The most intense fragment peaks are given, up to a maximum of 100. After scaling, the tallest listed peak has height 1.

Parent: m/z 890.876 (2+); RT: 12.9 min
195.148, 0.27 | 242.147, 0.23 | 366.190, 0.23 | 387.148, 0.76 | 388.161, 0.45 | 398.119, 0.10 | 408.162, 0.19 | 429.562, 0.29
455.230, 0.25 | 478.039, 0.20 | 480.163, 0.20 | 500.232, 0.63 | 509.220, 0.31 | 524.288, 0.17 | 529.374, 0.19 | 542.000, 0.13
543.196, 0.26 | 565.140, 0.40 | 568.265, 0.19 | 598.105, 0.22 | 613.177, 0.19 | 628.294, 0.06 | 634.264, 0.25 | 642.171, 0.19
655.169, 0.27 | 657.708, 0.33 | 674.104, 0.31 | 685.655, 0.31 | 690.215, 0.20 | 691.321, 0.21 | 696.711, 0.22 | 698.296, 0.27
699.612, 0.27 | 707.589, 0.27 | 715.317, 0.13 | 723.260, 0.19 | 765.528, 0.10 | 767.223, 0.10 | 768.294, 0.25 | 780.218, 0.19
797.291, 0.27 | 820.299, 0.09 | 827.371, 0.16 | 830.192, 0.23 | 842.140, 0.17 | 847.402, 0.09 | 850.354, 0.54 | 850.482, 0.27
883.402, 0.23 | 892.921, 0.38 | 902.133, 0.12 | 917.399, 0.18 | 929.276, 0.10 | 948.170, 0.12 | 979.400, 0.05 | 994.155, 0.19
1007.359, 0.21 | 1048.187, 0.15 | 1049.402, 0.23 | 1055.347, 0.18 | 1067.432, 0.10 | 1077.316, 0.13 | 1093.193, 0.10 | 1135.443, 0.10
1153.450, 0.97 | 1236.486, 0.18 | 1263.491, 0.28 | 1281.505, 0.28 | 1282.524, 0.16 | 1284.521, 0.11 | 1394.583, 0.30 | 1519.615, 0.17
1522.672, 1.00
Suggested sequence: EEQLQSSESQEEDSR (confidence 0.99)
Modifications: none
Theoretical neutral mass: 1779.7395 Da
Backbone bonds with an ion: 8 of 14
Protein: Probable serpin E3 (LOC113108667, A0A6P6Q2A7)
Precursor neutral mass: 1779.737 Da
Residues the ladder does not order: S9-D13, S14-R15
Fragment assignments:
y13+	1522.672
y10+	1153.450
b3+	387.148
b4+	500.232
y7+	850.354
y12+	1394.583
y11-H2O+	1263.491
y11+	1281.505
b6-NH3+	698.296
y9-NH3+	1049.402
b13+	1519.615
b6+	715.317
y10-H2O+	1135.443
b5+	628.294
y8+	979.400

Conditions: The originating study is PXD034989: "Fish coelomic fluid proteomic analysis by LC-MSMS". Proteins were digested with trypsin. Instrument = timsTOF Pro.